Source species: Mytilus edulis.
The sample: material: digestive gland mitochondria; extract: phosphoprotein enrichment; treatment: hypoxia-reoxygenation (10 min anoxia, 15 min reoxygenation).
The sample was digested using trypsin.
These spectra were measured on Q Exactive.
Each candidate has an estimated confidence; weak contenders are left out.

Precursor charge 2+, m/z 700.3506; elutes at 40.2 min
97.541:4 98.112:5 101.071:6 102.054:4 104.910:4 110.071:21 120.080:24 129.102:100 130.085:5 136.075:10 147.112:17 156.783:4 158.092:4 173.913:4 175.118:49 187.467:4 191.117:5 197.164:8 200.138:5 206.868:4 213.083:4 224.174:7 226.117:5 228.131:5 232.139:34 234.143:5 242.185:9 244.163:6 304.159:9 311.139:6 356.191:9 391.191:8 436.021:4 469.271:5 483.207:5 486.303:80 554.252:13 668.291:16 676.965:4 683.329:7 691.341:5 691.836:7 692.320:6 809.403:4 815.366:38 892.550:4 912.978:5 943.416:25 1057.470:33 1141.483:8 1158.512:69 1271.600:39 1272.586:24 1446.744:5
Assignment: KLTNQFNYSER (confidence 99%)
Theoretical neutral mass: 1398.6892 Da | Mass error: -1.8 ppm | Matched intensity: 48% | Protein's organism: Mytilus edulis | Precursor neutral mass: 1398.687 Da | Residues whose order the peaks leave open: none
Fragment ions:
97.541 4 none
98.112 5 none
101.071 6 imm(Q)
102.054 4 imm(E)
104.910 4 none
110.071 21 none
120.080 24 imm(F)
129.102 100 none
130.085 5 none
136.075 10 imm(Y)
147.112 17 none
156.783 4 none
158.092 4 y1-NH3
173.913 4 none
175.118 49 y1
187.467 4 none
191.117 5 none
197.164 8 none
200.138 5 none
206.868 4 none
213.083 4 none
224.174 7 b2-H2O
226.117 5 none
228.131 5 none
232.139 34 none
234.143 5 none
242.185 9 b2
244.163 6 none
304.159 9 y2
311.139 6 none
356.191 9 none
391.191 8 y3
436.021 4 none
469.271 5 none
483.207 5 none
486.303 80 none
554.252 13 y4
668.291 16 y5
676.965 4 none
683.329 7 none
691.341 5 precursor-H2O 2+
691.836 7 precursor-NH3 2+
692.320 6 none
809.403 4 none
815.366 38 y6
892.550 4 none
912.978 5 none
943.416 25 y7
1057.470 33 y8
1141.483 8 y9-NH3
1158.512 69 y9
1271.600 39 y10
1272.586 24 none
1446.744 5 none